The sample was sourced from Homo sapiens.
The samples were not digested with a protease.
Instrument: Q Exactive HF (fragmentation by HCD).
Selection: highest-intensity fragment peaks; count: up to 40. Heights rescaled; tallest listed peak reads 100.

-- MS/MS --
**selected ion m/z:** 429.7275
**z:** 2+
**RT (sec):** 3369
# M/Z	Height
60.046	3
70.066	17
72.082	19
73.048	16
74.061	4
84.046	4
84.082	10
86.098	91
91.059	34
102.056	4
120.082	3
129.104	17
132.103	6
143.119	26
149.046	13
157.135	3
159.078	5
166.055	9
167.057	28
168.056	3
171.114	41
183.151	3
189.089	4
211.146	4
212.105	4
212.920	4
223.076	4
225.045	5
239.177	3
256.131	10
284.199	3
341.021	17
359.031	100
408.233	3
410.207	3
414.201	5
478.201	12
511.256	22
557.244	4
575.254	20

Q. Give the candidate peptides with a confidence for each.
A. AVIPPGTGM[+15.9949] (prob. 99%)

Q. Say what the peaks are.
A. 70.066 (immonium P) | 72.082 (immonium V) | 74.061 (immonium T) | 86.098 (immonium L/I) | 102.056 (y1-CH4SO) | 143.119 (a2) | 159.078 (y2-CH4SO) | 166.055 (y1) | 171.114 (b2) | 183.151 (internal IP-CO) | 211.146 (internal IP) | 223.076 (y2) | 256.131 (internal PGT) | 284.199 (b3) | 410.207 (internal PPGTG) | 414.201 (y5-CH4SO) | 478.201 (y5) | 511.256 (y6-CH4SO) | 557.244 (y6-H2O) | 575.254 (y6)

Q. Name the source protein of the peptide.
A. Iron-responsive element-binding protein 2 (IREB2, P48200), residues 243 to 251.

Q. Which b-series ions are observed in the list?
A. b2 and b3.

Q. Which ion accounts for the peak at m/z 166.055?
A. m/z 166.055 is labelled y1, which refers to the last residue (M), charge 1+.

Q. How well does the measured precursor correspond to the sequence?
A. Expected m/z 429.7231; deviation +10.2 ppm.